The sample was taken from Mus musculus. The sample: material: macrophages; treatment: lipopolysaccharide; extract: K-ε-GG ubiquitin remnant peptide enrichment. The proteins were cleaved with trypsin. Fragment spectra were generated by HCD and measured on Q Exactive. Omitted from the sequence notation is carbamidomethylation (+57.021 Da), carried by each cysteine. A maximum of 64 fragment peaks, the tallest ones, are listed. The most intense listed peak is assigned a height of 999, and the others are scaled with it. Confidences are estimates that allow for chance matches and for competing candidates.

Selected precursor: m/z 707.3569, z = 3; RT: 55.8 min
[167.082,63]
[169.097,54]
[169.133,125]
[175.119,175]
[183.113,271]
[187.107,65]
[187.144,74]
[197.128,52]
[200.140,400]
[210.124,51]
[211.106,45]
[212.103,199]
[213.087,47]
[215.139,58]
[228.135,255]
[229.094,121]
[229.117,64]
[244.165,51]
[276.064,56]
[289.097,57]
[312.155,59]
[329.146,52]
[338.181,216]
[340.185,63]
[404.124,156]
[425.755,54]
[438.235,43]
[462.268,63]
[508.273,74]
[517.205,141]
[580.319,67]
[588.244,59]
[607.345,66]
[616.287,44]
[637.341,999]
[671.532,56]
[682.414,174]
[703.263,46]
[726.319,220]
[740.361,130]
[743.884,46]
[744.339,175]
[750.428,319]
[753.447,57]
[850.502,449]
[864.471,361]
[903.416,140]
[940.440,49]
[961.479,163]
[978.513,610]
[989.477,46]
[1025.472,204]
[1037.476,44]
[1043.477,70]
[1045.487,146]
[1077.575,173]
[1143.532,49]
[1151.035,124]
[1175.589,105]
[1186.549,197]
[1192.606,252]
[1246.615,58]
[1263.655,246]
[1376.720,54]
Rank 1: QVIDCQLADVNNLGK[+114.0429]YR
Confidence: 99%
Formula: C89H146N28O30S
Theoretical neutral mass: 2119.0480 Da
Precursor error: +0.4 ppm
Intensity explained: 65%
Cleavages seen: 13 of 16
Source protein: Cytosol aminopeptidase (Lap3, Q9CPY7)
Location: 441-457
Taxon: Mus musculus
Residues the ladder does not order: Q1-V2, I3-C5
Fragment assignments:
y1: 175.119
y2: 338.181
y3: 580.319
y4: 637.341
y5: 750.428
y6: 864.471
y7: 978.513
y8: 1077.575
y9: 1192.606
y10: 1263.655
y11: 1376.720
b2: 228.135
b5: 616.287
b6: 744.339
b9: 1043.477
y7-NH3: 961.479
y9-NH3: 1175.589
y10-NH3: 1246.615
y12-H2O++: 743.884
b2-H2O: 210.124
b2-NH3: 211.106
b4-H2O: 438.235
b6-H2O: 726.319
b9-H2O: 1025.472
a2: 200.140
int(NN): 229.094
int(ID): 229.117
int(DC): 276.064
int(CQ): 289.097
int(DVN): 329.146
int(DCQ): 404.124
int(IDCQ): 517.205